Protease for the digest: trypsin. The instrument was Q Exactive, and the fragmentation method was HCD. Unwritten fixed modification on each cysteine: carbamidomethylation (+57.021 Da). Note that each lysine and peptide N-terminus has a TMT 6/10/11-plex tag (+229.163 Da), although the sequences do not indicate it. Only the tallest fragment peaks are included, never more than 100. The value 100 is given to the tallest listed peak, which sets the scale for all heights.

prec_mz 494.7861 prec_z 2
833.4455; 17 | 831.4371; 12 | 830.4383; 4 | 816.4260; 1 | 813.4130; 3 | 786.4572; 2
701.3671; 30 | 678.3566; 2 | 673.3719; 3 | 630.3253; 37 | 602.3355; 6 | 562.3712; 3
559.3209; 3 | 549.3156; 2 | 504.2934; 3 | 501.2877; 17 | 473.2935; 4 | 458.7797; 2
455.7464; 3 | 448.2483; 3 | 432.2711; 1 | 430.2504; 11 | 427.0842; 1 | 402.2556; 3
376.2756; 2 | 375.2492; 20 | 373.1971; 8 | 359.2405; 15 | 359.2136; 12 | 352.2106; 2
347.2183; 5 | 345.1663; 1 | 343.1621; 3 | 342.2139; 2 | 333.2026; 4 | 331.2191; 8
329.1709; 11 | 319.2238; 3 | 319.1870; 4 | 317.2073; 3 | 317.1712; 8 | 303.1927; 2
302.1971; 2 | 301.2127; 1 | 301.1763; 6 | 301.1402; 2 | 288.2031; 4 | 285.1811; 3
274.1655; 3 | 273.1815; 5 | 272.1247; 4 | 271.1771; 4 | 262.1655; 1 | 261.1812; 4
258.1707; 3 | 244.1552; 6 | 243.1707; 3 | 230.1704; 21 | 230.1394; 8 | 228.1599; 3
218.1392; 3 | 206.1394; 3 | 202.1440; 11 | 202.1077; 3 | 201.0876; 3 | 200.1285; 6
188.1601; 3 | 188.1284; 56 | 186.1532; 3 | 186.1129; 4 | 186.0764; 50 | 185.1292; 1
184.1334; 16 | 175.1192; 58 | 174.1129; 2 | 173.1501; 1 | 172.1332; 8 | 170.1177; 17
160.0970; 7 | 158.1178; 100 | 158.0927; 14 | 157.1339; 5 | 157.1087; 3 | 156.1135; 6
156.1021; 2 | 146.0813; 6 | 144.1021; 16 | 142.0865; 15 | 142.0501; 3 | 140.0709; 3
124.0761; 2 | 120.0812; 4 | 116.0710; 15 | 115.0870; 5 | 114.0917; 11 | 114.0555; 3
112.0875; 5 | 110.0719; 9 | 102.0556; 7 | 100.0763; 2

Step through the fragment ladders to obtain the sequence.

The neutral mass calculated from the precursor m/z 494.7861 and charge 2+ is 987.558 Da.

y ions in order from the C-terminus, measured from water plus a proton (19.018):
y1 175.1192: +156.1014 = R
y2 288.2031: +113.0839 = L/I
y3 359.2405: +71.0374 = A
y5 559.3209: +200.0804 = a mass that would fit A + E
Remainder from the last y ion to MH+: 429.24 = a mass that would fit A + E, after taking off the terminal +229.16

b ions in order from the N-terminus, measured from a proton (1.007):
b1 359.2136: +358.2063 = tentatively E, after taking off the terminal +229.16
b2 430.2504: +71.0368 = A
b3 501.2877: +71.0373 = A
b4 630.3253: +129.0376 = E
b5 701.3671: +71.0418 = A
(MH+ - H2O) less the final b ion: 269.19 = a mass that would fit L/I + R

Reading, N- to C-terminus: <gap 358.2063>AAEALR (unresolved stretches are given as masses). Leu and Ile weigh the same, so both are written L.

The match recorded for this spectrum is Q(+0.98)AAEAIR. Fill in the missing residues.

358.2063: (+229.16)-Q(+0.98), 358.206 by calculation
Total: 987.555 Da calculated, 987.558 Da from the precursor.

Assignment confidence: 99%
Fragment annotation: [(102.0556, "E immonium"), (112.0875, "R-NH3 immonium"), (157.1087, "y1-H2O"), (158.0927, "y1-NH3"), (175.1192, "y1"), (230.1704, "whole tag"), (271.1771, "y2-NH3"), (272.1247, "internal AAE"), (288.2031, "y2"), (331.2191, "a1"), (342.2139, "y3-NH3"), (343.1621, "internal AAEA"), (359.2136, "b1"), (359.2405, "y3"), (402.2556, "a2"), (430.2504, "b2"), (473.2935, "a3"), (501.2877, "b3"), (559.3209, "y5"), (602.3355, "a4"), (630.3253, "b4"), (673.3719, "a5"), (701.3671, "b5")]